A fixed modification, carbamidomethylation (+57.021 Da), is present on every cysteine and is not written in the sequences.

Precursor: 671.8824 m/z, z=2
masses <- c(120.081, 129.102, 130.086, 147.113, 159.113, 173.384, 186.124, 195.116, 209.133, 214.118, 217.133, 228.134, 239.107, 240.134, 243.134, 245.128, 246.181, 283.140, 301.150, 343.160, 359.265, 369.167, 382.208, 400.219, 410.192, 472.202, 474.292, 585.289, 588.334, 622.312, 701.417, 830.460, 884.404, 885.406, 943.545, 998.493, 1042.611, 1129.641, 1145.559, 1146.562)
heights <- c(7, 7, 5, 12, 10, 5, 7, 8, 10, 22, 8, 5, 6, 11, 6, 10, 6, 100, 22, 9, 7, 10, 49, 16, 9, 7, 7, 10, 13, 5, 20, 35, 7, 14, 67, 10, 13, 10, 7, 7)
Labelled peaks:
129.10 y1-H2O+
130.09 y1-NH3+
147.11 y1+
186.12 a2+
214.12 b2+
228.13 LN internal
243.13 LE internal
246.18 y2+
283.14 b3-H2O+
301.15 b3+
343.16 LND internal
359.27 y3+
382.21 b4-H2O+
400.22 b4+
472.20 ELND internal
474.29 y4+
588.33 y5+
701.42 y6+
830.46 y7+
943.55 y8+
1042.61 y9+
1129.64 y10+
Assignment: [Carbamyl]-GLSVLELNDLVK, highly likely
PTMs: carbamylation on the N-terminus
Monoisotopic mass: 1341.7504 Da
Precursor error: -0.1 ppm
Matched intensity: 74%
Backbone bonds with an ion: 10 of 11
Measured neutral mass: 1341.750 Da
Order not fixed by the main ion series: G1-L2

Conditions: Experimental condition: organism: human gut microbiota; material: fecal microbes (stool). Cleaved with trypsin. Peptides were fragmented with HCD and the spectra were recorded on Orbitrap Fusion.